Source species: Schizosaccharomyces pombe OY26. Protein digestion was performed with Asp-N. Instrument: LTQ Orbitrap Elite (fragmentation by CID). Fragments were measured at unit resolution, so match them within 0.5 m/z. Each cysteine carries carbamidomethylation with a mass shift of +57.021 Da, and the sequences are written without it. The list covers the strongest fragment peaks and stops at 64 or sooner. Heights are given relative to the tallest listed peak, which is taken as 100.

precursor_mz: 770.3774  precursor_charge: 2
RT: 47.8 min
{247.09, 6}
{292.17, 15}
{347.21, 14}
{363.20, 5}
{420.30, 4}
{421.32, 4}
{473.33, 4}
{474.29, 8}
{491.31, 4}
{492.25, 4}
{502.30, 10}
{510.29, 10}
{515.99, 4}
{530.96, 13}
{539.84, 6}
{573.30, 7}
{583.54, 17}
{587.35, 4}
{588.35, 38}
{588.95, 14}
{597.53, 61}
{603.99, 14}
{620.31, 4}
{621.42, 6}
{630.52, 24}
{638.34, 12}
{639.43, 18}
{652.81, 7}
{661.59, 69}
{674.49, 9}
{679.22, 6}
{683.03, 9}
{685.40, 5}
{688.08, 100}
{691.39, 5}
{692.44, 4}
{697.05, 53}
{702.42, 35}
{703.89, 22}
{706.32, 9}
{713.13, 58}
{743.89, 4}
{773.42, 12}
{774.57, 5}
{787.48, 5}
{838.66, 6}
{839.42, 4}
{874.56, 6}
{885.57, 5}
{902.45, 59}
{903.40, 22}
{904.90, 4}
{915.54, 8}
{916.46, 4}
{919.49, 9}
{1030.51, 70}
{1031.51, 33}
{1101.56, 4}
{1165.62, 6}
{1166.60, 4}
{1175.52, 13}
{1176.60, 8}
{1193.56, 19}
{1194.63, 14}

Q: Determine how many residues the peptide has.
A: 13 residues.

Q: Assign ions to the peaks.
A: b9 1030.51, b11 2+ 661.59, b10 2+ 597.53, b8 902.45, y12 2+ 713.13, b12 2+ 697.05, b6 702.42, b9 iso1 1031.51, y12-H2O 2+ 703.89, b8 iso1 903.40, b10 1193.56, y3 347.21, b10 iso1 1194.63, b10-H2O 1175.52, b7 773.42, y5 638.34, y4 510.29, b4 502.30, a4 474.29, b10-H2O iso1 1176.60, b5 573.30, a10 1165.62, y5-NH3 621.42, b7 iso1 774.57, b6-NH3 685.40, y5-H2O 620.31

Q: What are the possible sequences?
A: DRMVAEAEKYKAE
Probability correct: 0.99
Alternatives: n/a

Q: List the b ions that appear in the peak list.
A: b4, b5, b6, b7, b8, b9, b10, b11 and b12.

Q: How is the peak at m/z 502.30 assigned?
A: The peak at m/z 502.30 belongs to b4, i.e. the first 4 residues (DRMV), charge 1+.

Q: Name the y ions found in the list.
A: y3, y4, y5 and y12.

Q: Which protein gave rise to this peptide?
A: Probable heat shock protein ssa2 (ssa2, O59855), residues 514 to 526.